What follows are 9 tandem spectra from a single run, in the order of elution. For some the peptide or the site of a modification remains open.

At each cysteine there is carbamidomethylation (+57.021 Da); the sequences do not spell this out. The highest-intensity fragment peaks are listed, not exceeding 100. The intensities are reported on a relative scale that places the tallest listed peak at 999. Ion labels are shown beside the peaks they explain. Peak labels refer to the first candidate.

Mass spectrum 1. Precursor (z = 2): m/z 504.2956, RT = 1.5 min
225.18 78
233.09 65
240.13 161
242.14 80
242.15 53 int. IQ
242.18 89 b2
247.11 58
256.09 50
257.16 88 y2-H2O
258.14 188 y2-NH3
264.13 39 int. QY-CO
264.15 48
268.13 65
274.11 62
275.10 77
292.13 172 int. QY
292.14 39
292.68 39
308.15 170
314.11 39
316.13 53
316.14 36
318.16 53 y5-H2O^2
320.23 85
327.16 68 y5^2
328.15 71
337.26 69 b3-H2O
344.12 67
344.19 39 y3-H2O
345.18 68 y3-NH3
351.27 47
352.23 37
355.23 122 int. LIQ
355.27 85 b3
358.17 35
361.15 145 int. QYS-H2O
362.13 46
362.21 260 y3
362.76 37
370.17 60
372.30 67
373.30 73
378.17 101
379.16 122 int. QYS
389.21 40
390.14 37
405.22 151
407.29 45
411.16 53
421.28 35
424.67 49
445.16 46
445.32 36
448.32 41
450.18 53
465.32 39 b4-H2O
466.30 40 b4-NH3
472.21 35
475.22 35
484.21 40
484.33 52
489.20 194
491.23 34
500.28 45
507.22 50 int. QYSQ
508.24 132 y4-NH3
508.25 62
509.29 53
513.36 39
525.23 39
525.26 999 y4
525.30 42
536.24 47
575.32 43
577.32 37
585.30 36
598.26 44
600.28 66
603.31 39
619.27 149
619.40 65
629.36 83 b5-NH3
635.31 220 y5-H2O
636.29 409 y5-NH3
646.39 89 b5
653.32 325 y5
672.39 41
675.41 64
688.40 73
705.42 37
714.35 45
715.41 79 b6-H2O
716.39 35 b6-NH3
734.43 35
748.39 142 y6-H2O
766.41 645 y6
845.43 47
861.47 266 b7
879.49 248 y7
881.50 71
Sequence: KLIQYSQK 0.95

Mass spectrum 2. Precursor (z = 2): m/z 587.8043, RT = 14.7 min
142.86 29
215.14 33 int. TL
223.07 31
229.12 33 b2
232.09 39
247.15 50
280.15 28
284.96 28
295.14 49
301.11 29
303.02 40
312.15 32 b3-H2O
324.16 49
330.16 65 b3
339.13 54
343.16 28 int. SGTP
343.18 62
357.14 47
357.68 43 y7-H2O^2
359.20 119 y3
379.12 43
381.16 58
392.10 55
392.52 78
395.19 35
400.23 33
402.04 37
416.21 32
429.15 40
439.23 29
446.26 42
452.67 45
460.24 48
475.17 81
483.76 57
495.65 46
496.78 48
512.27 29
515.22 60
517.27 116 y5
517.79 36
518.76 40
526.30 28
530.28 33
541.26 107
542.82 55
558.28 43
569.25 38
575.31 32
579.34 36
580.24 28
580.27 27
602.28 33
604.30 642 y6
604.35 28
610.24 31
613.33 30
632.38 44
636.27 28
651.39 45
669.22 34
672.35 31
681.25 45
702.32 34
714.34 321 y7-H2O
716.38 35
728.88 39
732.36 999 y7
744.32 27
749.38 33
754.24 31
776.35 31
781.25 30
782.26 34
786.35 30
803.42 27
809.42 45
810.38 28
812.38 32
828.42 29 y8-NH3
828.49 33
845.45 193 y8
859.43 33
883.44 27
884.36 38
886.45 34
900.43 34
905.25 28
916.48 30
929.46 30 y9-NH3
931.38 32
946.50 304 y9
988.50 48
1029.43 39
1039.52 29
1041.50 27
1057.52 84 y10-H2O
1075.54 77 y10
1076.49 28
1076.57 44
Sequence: VETLQSGTPSR 0.95

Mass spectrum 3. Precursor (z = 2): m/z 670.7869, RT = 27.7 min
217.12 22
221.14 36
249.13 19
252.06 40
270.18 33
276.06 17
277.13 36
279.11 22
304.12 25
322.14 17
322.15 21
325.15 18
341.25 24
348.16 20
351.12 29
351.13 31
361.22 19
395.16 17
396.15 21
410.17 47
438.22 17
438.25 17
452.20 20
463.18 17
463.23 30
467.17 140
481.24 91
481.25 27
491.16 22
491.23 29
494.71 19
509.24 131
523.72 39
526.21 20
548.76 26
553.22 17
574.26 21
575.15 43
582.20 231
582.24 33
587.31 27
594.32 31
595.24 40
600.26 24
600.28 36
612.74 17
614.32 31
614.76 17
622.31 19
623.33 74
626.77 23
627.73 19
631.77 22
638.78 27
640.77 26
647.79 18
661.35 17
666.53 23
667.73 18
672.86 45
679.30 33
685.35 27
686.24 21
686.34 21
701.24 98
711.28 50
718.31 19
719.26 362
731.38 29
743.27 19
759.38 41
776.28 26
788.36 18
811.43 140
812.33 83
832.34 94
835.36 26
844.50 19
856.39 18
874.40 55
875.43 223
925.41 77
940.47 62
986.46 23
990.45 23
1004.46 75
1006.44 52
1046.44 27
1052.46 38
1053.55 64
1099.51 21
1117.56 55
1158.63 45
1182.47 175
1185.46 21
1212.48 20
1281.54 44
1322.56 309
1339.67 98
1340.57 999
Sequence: none found

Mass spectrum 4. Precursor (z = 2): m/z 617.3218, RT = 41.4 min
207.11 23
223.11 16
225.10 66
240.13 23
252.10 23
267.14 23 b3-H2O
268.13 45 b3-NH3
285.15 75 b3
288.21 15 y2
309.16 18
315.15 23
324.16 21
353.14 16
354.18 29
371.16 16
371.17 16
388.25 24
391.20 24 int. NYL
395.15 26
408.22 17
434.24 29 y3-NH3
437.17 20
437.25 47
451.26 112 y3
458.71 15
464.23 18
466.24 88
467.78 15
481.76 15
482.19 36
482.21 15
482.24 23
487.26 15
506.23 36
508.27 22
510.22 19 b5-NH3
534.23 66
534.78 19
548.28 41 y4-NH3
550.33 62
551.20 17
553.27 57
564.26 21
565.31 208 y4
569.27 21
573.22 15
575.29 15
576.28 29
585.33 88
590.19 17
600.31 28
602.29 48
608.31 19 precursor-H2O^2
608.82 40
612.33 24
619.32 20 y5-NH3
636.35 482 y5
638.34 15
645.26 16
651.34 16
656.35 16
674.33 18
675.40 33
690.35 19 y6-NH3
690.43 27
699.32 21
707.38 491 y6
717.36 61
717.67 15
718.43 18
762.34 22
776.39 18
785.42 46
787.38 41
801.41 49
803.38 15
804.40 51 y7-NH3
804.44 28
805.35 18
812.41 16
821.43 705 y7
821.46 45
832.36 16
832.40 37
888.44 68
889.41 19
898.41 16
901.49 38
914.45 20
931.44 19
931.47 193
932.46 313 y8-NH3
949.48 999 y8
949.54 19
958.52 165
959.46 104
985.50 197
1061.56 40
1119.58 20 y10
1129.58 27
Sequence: NGIQNAANYLR 0.99
Likely co-fragmented peptide: HSVLISVKPSSEPAIER [z=3] - b2 225.10, b4 437.25, b5 550.33, y5 585.33, y7 801.41, y8 888.44, y9 985.50

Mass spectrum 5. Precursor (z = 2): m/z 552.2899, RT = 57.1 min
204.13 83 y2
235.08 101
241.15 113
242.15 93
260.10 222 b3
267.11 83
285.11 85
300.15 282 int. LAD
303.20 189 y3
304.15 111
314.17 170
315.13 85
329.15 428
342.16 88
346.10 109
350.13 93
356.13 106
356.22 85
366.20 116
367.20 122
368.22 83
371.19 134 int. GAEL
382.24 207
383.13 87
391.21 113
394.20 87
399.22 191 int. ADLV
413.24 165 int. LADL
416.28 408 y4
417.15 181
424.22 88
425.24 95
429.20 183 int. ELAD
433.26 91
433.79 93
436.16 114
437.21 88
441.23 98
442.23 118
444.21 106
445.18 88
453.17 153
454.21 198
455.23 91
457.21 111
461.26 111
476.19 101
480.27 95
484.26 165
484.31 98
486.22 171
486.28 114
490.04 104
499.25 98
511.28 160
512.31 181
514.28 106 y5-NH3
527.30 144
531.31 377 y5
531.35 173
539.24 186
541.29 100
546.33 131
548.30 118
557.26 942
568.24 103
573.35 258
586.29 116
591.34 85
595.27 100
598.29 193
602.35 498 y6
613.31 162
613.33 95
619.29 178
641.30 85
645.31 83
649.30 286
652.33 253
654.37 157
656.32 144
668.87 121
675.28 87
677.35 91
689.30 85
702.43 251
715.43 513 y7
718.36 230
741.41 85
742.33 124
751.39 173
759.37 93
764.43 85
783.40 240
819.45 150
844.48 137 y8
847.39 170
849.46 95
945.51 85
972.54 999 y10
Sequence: MGAELADLVGK 0.99

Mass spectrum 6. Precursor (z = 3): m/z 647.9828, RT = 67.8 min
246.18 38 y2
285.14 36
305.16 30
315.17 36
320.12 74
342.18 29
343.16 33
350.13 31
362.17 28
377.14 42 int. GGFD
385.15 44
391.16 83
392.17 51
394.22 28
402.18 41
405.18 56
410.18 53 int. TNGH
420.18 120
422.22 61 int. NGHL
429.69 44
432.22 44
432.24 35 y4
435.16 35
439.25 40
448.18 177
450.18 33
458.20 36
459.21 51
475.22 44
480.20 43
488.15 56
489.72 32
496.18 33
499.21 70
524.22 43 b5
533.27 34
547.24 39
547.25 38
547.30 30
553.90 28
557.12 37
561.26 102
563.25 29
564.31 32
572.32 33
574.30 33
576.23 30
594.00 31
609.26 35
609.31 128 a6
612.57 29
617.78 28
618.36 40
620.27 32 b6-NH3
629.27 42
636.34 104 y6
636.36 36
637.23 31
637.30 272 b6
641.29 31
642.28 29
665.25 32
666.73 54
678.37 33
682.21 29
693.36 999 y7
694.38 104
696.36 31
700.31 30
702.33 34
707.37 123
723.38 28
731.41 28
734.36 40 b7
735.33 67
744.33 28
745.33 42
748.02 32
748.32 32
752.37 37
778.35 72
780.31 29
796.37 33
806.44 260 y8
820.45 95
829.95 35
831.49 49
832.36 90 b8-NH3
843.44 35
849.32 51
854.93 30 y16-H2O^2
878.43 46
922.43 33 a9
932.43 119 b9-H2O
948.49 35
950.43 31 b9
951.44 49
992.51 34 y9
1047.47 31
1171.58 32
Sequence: NTNGHLPDTWIGGFDAVK 0.98

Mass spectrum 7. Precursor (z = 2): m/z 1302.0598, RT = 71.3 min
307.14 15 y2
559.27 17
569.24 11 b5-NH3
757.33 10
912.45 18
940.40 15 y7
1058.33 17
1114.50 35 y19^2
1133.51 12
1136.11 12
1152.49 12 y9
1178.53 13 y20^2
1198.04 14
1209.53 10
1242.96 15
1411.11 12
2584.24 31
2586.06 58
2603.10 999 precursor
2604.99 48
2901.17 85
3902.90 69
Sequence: SCQPLTCSSPVSFPDTCCLVCK 0.60; anything else 0.40

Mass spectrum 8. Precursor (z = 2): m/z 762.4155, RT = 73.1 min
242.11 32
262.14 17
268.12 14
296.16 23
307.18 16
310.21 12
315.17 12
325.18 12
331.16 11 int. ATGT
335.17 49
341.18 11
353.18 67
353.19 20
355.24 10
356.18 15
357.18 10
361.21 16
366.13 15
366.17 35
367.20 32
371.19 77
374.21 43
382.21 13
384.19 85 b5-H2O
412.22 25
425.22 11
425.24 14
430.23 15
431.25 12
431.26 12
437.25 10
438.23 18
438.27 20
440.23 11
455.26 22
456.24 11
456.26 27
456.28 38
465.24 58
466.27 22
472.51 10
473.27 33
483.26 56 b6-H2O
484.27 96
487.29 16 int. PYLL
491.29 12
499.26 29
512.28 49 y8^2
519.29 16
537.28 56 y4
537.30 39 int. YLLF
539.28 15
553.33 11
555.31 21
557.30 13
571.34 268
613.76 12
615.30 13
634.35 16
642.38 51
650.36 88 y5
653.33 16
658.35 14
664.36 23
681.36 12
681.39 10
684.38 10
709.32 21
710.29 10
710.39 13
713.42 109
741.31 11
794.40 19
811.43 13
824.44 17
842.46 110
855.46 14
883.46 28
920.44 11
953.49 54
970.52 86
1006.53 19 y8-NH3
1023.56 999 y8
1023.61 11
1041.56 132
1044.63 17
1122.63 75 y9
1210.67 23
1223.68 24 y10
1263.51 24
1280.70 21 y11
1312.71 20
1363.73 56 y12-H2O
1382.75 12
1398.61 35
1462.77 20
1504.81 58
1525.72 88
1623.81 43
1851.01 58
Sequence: AATGTVPYLLFTNR 0.90

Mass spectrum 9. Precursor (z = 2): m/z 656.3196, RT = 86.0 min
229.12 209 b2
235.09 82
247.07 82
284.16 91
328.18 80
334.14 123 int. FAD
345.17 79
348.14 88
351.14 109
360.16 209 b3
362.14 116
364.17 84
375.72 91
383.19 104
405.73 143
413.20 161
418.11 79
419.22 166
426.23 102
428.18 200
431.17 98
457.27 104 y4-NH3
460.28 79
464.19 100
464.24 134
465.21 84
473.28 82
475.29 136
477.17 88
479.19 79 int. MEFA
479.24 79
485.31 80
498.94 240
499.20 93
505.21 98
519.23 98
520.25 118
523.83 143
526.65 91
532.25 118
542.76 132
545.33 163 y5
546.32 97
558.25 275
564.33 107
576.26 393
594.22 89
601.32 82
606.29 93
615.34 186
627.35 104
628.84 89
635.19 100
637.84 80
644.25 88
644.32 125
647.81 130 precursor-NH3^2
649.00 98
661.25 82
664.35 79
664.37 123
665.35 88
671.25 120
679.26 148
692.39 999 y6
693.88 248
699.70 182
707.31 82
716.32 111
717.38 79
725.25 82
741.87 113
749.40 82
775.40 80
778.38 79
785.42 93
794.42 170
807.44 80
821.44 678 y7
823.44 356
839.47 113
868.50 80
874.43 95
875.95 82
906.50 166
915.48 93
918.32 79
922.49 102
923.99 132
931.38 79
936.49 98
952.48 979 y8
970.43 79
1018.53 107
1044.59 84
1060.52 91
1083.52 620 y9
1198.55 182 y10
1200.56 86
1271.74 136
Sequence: LDMMEFADLVK 0.95

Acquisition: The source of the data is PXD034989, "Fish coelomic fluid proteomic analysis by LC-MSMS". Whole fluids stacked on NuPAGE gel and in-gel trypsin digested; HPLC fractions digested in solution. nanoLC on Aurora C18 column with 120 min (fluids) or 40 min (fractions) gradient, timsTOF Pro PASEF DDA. Protease: trypsin. Recorded on timsTOF Pro.